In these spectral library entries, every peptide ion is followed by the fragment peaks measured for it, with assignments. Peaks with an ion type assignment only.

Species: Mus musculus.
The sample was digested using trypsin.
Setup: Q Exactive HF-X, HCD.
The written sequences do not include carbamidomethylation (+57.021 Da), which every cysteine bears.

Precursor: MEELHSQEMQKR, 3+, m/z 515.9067
102.055 172 "Imm-E"
104.053 999 "Imm-M"
110.072 433 "Imm-H"
175.119 373 "y1"
233.096 426 "a2"
261.091 258 "b2"
453.728 146 "y7++"
522.254 480 "y8++"
562.315 151 "y4"
578.796 286 "y9++"
634.313 192 "y10-H2O++"
643.318 556 "y10++"
691.352 177 "y5"
698.835 404 "y11-H2O++"
707.840 995 "y11++"
906.442 393 "y7"
Confidence: 90%

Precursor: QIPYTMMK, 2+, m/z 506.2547
129.103 348 "y1-H2O"
130.086 117 "y1-NH3"
136.076 209 "Imm-Y"
147.113 214 "y1"
214.155 999 "a2"
224.140 204 "b2-H2O"
242.150 130 "b2"
261.123 89 "y2-NH3"
278.153 112 "y2"
362.171 206 "int(PYT)"
385.682 473 "y6++"
409.193 119 "y3"
493.211 146 "y4-NH3"
510.242 242 "y4"
673.304 192 "y5"
770.358 931 "y6"
Confidence: 99%